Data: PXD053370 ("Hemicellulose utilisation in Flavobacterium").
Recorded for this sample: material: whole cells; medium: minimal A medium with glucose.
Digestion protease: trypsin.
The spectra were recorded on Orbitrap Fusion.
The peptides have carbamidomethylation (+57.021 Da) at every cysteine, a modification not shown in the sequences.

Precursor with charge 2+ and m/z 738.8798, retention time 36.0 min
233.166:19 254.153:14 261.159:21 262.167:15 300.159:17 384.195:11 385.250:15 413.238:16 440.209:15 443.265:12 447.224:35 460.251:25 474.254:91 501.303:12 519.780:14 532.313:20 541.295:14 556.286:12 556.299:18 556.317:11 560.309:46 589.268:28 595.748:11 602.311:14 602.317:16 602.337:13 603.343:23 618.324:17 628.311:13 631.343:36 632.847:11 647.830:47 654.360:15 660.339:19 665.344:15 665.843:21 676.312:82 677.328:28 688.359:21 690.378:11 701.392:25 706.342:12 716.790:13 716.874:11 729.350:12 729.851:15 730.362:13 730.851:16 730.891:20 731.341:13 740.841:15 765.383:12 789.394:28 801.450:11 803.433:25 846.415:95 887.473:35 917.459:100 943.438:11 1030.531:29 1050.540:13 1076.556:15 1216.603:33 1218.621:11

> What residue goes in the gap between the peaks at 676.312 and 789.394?
A residue mass of 113.084, that of leucine or isoleucine (L/I), matches the observed gap of 113.082.

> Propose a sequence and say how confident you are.
FLGELAGISDPETK
ID confidence: 99%

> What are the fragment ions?
233.166 [a2], 261.159 [b2], 413.238 [int. LGEL], 447.224 [b4], 474.254 [y4], 532.313 [a5], 560.309 [b5], 631.343 [b6], 665.344 [y13 2+], 665.843 [y13 2+ 13C], 676.312 [y6], 688.359 [b7], 730.362 [precursor-NH3 2+], 789.394 [y7], 801.450 [b8], 846.415 [y8], 917.459 [y9], 1030.531 [y10], 1216.603 [y12]

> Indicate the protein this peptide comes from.
GMP synthase [glutamine-hydrolyzing] (guaA, A0A1G5E7M4, Flavobacterium anhuiense), residues 279 to 292.